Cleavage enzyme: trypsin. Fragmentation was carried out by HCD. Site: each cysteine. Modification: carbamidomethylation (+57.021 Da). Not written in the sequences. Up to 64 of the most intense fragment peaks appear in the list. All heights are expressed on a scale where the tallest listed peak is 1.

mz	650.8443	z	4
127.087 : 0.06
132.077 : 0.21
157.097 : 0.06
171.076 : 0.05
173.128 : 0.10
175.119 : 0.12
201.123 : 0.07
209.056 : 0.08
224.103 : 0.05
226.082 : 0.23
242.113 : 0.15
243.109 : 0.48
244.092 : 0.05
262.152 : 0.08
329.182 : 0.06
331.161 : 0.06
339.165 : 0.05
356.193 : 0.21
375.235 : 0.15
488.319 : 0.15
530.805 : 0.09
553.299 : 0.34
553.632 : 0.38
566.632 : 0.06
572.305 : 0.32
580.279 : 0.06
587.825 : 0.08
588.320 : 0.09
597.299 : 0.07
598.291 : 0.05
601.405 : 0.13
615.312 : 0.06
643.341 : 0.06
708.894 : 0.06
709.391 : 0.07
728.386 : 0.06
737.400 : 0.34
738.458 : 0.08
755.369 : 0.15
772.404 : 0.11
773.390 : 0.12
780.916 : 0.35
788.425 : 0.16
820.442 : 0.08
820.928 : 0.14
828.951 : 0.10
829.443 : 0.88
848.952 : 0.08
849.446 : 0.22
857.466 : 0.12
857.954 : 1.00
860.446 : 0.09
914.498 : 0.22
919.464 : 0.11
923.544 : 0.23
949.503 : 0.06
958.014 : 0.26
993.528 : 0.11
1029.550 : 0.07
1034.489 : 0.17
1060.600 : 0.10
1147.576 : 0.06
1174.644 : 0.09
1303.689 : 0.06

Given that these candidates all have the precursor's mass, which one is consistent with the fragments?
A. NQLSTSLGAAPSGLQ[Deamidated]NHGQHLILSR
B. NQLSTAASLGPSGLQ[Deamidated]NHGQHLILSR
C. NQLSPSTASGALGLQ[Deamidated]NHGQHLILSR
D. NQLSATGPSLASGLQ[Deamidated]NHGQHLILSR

Option: B; peptide: NQLSTAASLGPSGLQ[Deamidated]NHGQHLILSR.

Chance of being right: 85%
Also possible: NQLSTAASLGPSGLQN[Deamidated]HGQHLILSR 15%
Fragment ions for the first candidate:
  175.119 y1
  262.152 y2
  375.235 y3
  488.319 y4
  601.405 y5
  738.458 y6
  923.544 y8
  1060.600 y9
  530.805 y9^2+
  1174.644 y10
  587.825 y10^2+
  1303.689 y11
  708.894 y12^2+
  737.400 y13^2+
  780.916 y14^2+
  829.443 y15^2+
  553.299 y15^3+
  857.954 y16^2+
  572.305 y16^3+
  914.498 y17^2+
  958.014 y18^2+
  993.528 y19^2+
  243.109 b2
  356.193 b3
  615.312 b6
  643.341 y11-H2O^2+
  772.404 y14-NH3^2+
  820.442 y15-H2O^2+
  820.928 y15-NH3^2+
  848.952 y16-H2O^2+
  849.446 y16-NH3^2+
  949.503 y18-NH3^2+
  226.082 b2-NH3
  339.165 b3-NH3
  597.299 b6-H2O
  755.369 b8-H2O
  173.128 int LS-CO
  201.123 int LS
  224.103 int GPS-H2O
  242.113 int GPS
  244.092 int Q[Deamidated]N
  329.182 int QLS
  331.161 int STAA
  553.632 y15^3+ isotope
  709.391 y12^2+ isotope